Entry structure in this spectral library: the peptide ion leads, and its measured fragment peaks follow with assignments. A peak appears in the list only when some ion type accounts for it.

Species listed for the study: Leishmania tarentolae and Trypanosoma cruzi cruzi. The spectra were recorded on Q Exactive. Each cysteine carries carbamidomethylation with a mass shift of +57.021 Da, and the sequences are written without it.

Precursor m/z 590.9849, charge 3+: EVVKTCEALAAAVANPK
129.102 [48.06] [y1-H2O]
147.111 [13.30] [y1]
201.123 [27.95] [a2]
226.156 [18.61] [y2-H2O]
229.118 [27.55] [b2]
244.165 [56.51] [y2]
341.181 [18.60] [y3-NH3]
356.192 [18.99] [int(AVAN)]
358.208 [34.67] [y3]
429.247 [49.80] [y4]
462.165 [20.31] [int(TCEA)]
528.313 [45.27] [y5]
551.284 [17.60] [b10++]
599.351 [64.12] [y6]
670.390 [100.00] [y7]
741.424 [73.67] [y8]
828.385 [23.20] [b7-H2O]
899.425 [26.27] [b8-H2O]
917.438 [53.56] [b8]
Confidence: secure

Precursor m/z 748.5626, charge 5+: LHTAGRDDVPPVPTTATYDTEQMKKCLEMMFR
294.181 [28.53] [int(VPP)]
322.187 [11.06] [y2]
433.709 [24.06] [b8++]
474.241 [17.00] [b9-H2O++]
483.243 [100.00] [b9++]
522.765 [24.42] [b10-H2O++]
531.770 [89.46] [b10++]
580.297 [45.01] [b11++]
584.272 [18.37] [y4]
620.825 [33.21] [b12-H2O++]
629.831 [97.57] [b12++]
827.719 [25.41] [y20+++]
866.410 [64.22] [b8]
923.917 [40.62] [y14++]
924.420 [59.30] [y14++ isotope]
965.483 [84.83] [b9]
986.416 [20.84] [y7]
1005.450 [59.40] [y15++]
1055.977 [76.05] [y16++]
1082.997 [12.44] [y17-NH3++]
1091.496 [30.01] [y17++]
1114.530 [20.11] [y8]
1133.021 [11.16] [y18-H2O++]
1142.018 [38.05] [y18++]
1142.519 [59.40] [y18++ isotope]
1192.557 [16.03] [y19++]
1193.044 [42.01] [y19++ isotope]
1241.074 [40.86] [y20++]
1242.613 [17.92] [y9]
1258.652 [38.67] [b12]
Confidence: secure

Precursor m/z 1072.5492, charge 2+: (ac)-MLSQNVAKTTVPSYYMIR
169.133 [12.68] [int(VP-CO)]
175.119 [21.67] [y1]
197.128 [11.75] [int(VP)]
201.124 [4.68] [int(LS)]
216.097 [7.58] [int(SQ)]
243.108 [10.26] [int(QN)]
287.141 [42.01] [b2]
329.184 [6.69] [int(LSQ)]
330.139 [23.47] [int(SQN)]
342.175 [4.89] [int(QNV)]
356.162 [12.18] [b3-H2O]
374.172 [20.88] [b3]
419.240 [5.56] [y3]
443.222 [11.89] [int(LSQN)]
484.222 [9.27] [b4-H2O]
502.232 [12.75] [b4]
616.275 [39.54] [b5]
715.345 [39.93] [b6]
877.452 [6.41] [y15-NH3++]
912.431 [6.14] [y7-NH3]
929.454 [100.00] [y7]
986.021 [5.94] [y17++]
986.530 [8.34] [y17++ isotope]
1015.523 [8.63] [b9]
1028.520 [21.11] [y8]
1063.539 [11.78] [precursor-H2O++]
1064.040 [19.87] [precursor-NH3++]
1098.566 [6.87] [b10-H2O]
1129.568 [36.47] [y9]
1215.634 [10.57] [b11]
1230.621 [63.67] [y10]
1358.709 [41.03] [y11]
1429.751 [87.74] [y12]
1528.809 [16.92] [y13]
1642.874 [23.69] [y14]
1643.854 [13.71] [y14 isotope]
Confidence: secure

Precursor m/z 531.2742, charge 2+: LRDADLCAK
84.081 [88.92] [imm(K-NH3)]
86.097 [91.02] [imm(L/I)]
101.108 [8.24] [imm(K)]
129.103 [100.00] [y1-H2O]
130.087 [66.46] [y1-NH3]
133.043 [82.76] [imm(C(cam))]
147.113 [89.84] [y1]
200.140 [12.81] [y2-H2O]
218.150 [67.04] [y2]
253.166 [16.53] [b2-NH3]
270.192 [10.95] [b2]
274.122 [5.96] [int(LC)]
378.180 [16.16] [y3]
491.266 [30.27] [y4]
571.285 [85.99] [b5]
684.368 [44.70] [b6]
792.361 [8.55] [y7]
816.413 [7.93] [a7]
844.399 [32.86] [b7]
887.441 [35.84] [a8]
915.432 [23.16] [b8]
Confidence: secure

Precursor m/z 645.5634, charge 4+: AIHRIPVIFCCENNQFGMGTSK
234.144 [15.52] [y2]
296.189 [10.84] [b5++]
322.185 [10.00] [b3]
344.717 [7.86] [b6++]
392.214 [29.04] [y4]
394.249 [42.93] [b7++]
450.112 [10.49] [int(CCE)]
450.791 [20.48] [b8++]
524.324 [18.11] [b9++]
563.373 [9.15] [a5]
580.275 [100.00] [y6]
591.369 [27.58] [b5]
727.344 [68.47] [y7]
787.496 [41.18] [b7]
838.377 [24.27] [y8-NH3]
900.576 [46.72] [b8]
1047.654 [12.73] [b9]
Confidence: secure

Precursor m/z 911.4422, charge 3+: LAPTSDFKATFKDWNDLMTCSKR
199.108 [16.27] [int(PT)]
276.170 [5.55] [int(FK)]
390.246 [4.41] [y3]
550.276 [9.86] [y4]
651.324 [26.17] [y5]
655.804 [7.43] [y10++]
777.367 [3.88] [y12++]
782.365 [37.35] [y6]
817.717 [3.27] [y20+++]
850.070 [100.00] [y21+++]
873.748 [13.02] [y22+++]
895.449 [33.40] [y7]
1010.478 [24.58] [y8]
1107.501 [3.02] [y9-NH3]
1124.521 [26.90] [y9]
1175.553 [16.17] [y19++]
1226.080 [10.44] [y20++]
1274.609 [33.08] [y21++]
1310.602 [23.22] [y10]
1425.625 [18.12] [y11]
1553.710 [4.88] [y12]
1700.786 [3.01] [y13]
Confidence: secure